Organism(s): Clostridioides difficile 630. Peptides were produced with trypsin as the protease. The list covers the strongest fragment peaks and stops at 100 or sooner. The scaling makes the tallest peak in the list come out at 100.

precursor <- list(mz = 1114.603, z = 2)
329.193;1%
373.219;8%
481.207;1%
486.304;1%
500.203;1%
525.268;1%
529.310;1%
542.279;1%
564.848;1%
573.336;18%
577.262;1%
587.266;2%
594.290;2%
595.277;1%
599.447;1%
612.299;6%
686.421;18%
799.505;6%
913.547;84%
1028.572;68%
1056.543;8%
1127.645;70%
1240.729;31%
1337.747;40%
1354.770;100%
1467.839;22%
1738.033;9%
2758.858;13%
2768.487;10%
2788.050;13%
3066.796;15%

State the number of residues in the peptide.
It contains 20 residues.

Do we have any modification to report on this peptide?
No reportable modification.

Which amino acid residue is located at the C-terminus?
Arginine (R).

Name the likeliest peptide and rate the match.
IMSLDSNINLVDNILSITPR [99%]

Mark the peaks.
1354.770 y(12), 913.547 y(8), 1127.645 y(10), 1028.572 y(9), 1337.747 y(12)-17, 1240.729 y(11), 573.336 y(5), 686.421 y(6), 373.219 y(3), 799.505 y(7), 486.304 y(4)

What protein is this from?
Sporulation protein (CD630_12980, Q18BG1), residues 93 to 112.

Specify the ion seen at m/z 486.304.
The m/z 486.304 peak is y(4), meaning the last 4 residues (ITPR), charge 1+.

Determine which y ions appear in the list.
y3, y4, y5, y6, y7, y8, y9, y10, y11 and y12.

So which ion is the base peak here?
Peak at m/z 1354.770, assigned y(12): the last 12 residues (NLVDNILSITPR), charge 1+.